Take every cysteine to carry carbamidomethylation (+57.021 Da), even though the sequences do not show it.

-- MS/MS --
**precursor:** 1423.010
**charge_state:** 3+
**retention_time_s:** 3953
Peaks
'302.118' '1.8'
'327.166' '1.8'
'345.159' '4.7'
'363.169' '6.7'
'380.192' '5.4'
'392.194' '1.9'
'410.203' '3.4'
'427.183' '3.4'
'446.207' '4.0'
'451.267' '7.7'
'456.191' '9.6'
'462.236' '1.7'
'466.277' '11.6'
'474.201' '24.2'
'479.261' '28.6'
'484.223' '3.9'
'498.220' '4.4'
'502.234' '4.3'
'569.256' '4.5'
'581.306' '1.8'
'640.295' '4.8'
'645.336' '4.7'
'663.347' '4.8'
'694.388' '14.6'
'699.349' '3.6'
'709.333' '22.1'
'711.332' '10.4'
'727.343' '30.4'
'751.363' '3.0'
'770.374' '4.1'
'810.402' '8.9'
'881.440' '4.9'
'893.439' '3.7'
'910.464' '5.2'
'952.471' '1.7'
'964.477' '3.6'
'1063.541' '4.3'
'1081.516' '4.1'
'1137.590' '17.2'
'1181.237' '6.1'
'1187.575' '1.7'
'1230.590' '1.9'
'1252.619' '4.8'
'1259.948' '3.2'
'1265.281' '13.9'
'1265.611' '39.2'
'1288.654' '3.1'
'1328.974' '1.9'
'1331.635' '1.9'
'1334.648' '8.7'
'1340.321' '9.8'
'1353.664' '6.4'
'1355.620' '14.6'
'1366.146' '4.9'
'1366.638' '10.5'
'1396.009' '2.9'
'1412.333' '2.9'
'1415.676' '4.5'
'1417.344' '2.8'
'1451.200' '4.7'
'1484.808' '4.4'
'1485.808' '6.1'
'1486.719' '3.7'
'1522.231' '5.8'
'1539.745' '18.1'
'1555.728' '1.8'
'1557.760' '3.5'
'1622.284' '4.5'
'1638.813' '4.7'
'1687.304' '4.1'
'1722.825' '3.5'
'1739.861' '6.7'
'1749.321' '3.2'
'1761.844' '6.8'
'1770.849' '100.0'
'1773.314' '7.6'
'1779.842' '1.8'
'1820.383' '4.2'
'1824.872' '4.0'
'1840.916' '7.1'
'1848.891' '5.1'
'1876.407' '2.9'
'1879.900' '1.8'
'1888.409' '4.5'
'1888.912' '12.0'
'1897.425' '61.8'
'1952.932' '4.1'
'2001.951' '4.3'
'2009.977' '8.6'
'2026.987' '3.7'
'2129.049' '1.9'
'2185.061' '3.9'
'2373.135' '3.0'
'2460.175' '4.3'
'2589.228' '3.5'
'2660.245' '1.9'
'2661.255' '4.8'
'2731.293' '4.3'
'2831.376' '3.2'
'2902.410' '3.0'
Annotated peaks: 327.166: int. TPQ, 345.159: int. GTW, 380.192: int. PQPG, 410.203: b4-CH4SO, 427.183: int. PAEE, 446.207: a4, 456.191: b4-H2O, 466.277: y3, 474.201: b4, 479.261: int. PQPGV, 498.220: int. PAEEA, 502.234: int. VWTD, 569.256: int. PAEEAA, 581.306: y4, 663.347: b7-CH4SO, 694.388: y5, 699.349: a7, 709.333: b7-H2O, 727.343: b7, 770.374: y12++, 893.439: y7-NH3, 910.464: y7, 1137.590: y9, 1230.590: y21++, 1252.619: y10, 1340.321: y38+++, 1353.664: y11, 1366.146: y24++, 1366.638: b14, 1415.676: y25++, 1417.344: parent-NH3+++, 1451.200: y26++, 1486.719: y27++, 1522.231: y28++, 1539.745: y12, 1557.760: y29++, 1622.284: y30++, 1638.813: y13, 1722.825: y14-NH3, 1739.861: y14, 1761.844: y33-H2O++, 1770.849: y33++, 1820.383: y34++, 1840.916: y15, 1848.891: y35++, 1888.409: y36-H2O++, 1888.912: y36-NH3++, 1897.425: y36++, 1952.932: y37-NH3++, 2009.977: y38++, 2026.987: y16, 2185.061: y18, 2373.135: y20, 2460.175: y21, 2589.228: y22, 2660.245: y23, 2661.255: y23 13C, 2731.293: y24
Best candidate: M(+15.99)TPQPGVPAEEAAAAVAAESSTGTWTTVWTDNLTDLDRYK [almost certain]
Formula: C185H284N48O66S; Calculated mass: 4266.0063 Da; Protein: Ribulose bisphosphate carboxylase large chain (cbbL, P54205); Location: 37-76; Protein's organism: Synechocystis sp.; Order not shown by the fragments: M1-T2, P3-Q4, P8-E10, S21-T22, G23-T24, N32-L33, T34-D35, R38-K40

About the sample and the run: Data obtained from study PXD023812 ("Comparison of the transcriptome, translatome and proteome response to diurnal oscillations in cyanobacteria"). The sample under study is from Synechocystis sp. PCC 6803 substr. GT-I. Sample conditions: strain: PCC 6803 substrain GT-I; material: cells; medium: BG-11; setting: turbidostat photobioreactor, artificial day-night light regime, 7% CO2. The digest was prepared with trypsin. Instrument used: Q Exactive HF. Fragmentation used: HCD.